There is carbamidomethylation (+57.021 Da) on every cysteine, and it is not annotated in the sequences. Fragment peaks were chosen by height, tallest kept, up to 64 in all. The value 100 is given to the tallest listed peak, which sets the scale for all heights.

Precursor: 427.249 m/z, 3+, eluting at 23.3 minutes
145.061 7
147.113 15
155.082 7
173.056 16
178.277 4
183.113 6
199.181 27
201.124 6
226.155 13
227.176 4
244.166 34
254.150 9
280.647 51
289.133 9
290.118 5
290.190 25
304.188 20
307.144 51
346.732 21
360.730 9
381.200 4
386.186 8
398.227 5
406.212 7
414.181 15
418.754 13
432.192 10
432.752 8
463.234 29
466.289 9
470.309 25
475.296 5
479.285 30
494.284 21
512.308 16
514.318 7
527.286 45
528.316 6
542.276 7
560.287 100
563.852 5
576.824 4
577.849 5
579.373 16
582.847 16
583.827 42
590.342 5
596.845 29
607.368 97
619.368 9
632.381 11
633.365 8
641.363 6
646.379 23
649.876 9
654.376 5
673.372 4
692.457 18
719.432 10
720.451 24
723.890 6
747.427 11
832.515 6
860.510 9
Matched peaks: 147.113 is y1; 155.082 is int. PG; 183.113 is int. IS-H2O; 199.181 is a2; 201.124 is int. IS; 227.176 is b2; 254.150 is int. PGV; 280.647 is y5²⁺; 289.133 is y2-H2O; 290.118 is y2-NH3; 304.188 is b5²⁺; 307.144 is y2; 360.730 is b6²⁺; 381.200 is int. SRH; 406.212 is y3; 414.181 is int. PGVC; 463.234 is y4; 470.309 is b4; 494.284 is int. ISRH; 527.286 is y9²⁺; 560.287 is y5; 579.373 is a5; 583.827 is y10²⁺; 590.342 is b5-NH3; 607.368 is b5; 673.372 is y6; 692.457 is a6; 720.451 is b6
Putative peptide: IISRHLPGVCK (0.99)
Modifications: only the fixed ones | Theoretical neutral mass: 1278.7231 Da | Explained intensity: 62% | Bond coverage: 9 of 10 | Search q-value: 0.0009 | Species: Homo sapiens | Observed mass: 1278.725 Da

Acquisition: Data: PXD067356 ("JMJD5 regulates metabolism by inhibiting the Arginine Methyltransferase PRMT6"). Species listed for the study: Homo sapiens and Mus musculus. Conditions of this sample: genotype: JMJD5 catalytically dead mutant. Digestion was done with trypsin. Instrument: Orbitrap Fusion Lumos (fragmentation by HCD).